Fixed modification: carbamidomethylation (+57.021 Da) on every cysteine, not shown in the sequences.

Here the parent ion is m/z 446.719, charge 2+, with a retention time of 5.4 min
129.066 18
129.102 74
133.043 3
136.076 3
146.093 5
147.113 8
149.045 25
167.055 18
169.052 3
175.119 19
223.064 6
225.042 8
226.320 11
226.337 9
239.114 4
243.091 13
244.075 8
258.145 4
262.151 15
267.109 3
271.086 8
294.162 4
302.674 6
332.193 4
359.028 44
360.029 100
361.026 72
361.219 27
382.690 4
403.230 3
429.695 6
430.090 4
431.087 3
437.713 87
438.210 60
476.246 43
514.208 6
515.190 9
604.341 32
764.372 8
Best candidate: QCKDVSR
Reliability: 99%
Competing matches: n/a
Mods: only the fixed ones
Calculated monoisotopic mass: 891.4233 Da
Intensity explained: 42%
Protein match: Clathrin light chain B (Cltb, P08082)
Location: 208-214
Protein's organism: Rattus norvegicus
Identified fragments:
129.066 18 n/a
129.102 74 n/a
133.043 3 imm C(cam)
136.076 3 n/a
146.093 5 n/a
147.113 8 n/a
149.045 25 n/a
167.055 18 n/a
169.052 3 n/a
175.119 19 y1
223.064 6 n/a
225.042 8 n/a
226.320 11 n/a
226.337 9 n/a
239.114 4 n/a
243.091 13 n/a
244.075 8 n/a
258.145 4 n/a
262.151 15 y2
267.109 3 n/a
271.086 8 b2-H2O
294.162 4 y5-NH3²⁺
302.674 6 y5²⁺
332.193 4 n/a
359.028 44 n/a
360.029 100 n/a
361.026 72 n/a
361.219 27 y3
382.690 4 y6²⁺
403.230 3 n/a
429.695 6 n/a
430.090 4 n/a
431.087 3 n/a
437.713 87 prec-H2O²⁺
438.210 60 prec-NH3²⁺
476.246 43 y4
514.208 6 b4-H2O
515.190 9 b4-NH3
604.341 32 y5
764.372 8 y6

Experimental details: This sample is of Rattus norvegicus origin. Conditions of this sample: strain: Brown Norway; material: visual cortex. Cleaved with trypsin. Tandem mass spectra were obtained on Orbitrap Exploris 480.